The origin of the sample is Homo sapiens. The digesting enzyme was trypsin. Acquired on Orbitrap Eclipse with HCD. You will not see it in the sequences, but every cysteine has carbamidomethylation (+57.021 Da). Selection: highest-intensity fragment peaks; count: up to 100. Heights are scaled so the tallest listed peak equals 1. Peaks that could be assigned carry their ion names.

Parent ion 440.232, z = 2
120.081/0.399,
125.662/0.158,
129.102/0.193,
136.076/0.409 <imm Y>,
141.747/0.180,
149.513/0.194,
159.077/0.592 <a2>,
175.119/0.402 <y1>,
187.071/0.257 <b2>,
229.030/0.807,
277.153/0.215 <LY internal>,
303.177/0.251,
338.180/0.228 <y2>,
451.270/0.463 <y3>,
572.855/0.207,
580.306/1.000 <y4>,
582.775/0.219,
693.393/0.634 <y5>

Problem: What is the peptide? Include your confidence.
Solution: DALELYR, probability 98%

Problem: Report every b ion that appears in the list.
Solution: b2.